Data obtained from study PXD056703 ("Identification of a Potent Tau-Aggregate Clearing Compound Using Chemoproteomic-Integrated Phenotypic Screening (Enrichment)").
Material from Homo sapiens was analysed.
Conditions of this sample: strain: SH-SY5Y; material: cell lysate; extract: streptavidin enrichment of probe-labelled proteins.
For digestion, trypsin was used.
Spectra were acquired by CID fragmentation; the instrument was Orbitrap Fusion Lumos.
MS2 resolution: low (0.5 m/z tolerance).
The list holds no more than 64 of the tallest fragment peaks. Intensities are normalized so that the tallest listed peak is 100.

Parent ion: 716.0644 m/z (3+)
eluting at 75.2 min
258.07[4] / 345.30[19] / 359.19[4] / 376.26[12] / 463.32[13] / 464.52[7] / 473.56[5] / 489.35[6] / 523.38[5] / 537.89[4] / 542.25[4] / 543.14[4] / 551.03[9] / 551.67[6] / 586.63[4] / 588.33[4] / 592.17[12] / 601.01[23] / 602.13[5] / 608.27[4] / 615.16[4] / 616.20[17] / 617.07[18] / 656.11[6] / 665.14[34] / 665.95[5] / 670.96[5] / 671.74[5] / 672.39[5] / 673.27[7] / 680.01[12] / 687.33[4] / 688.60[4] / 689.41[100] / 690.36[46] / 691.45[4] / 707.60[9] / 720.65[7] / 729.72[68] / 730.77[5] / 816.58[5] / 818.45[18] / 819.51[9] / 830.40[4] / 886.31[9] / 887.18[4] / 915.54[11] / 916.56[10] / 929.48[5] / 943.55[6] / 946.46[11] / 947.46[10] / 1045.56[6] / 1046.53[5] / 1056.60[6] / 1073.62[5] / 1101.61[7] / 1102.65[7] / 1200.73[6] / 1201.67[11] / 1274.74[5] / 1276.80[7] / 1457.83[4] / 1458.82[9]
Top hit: VTEK[TMT6plex]DIWVQEPESK[TMT6plex]
Estimated probability: 0.99
Runners-up: nothing close
Chemical formula: C91[13C]8H158N20[15N]2O30 | Monoisotopic mass: 2145.1723 Da | Share of listed intensity explained: 62% | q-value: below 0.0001 | Organism: Homo sapiens | Neutral mass: 2145.171 Da
Marked peaks:
ion	m/z
y4^2+	345.30
y1	376.26
y2	463.32
y7^2+	523.38
b8^2+	601.01
y8^2+	616.20
b9^2+	665.14
y4-NH3	672.39
b4	687.33
y4	689.41
y4 M+1	690.36
b10^2+	729.72
y5	818.45
y5 M+1	819.51
b13^2+	886.31
b6	915.54
y6-NH3	929.48
y6	946.46
y7	1045.56
y7 M+1	1046.53
b7	1101.61
b8	1200.73
b10	1457.83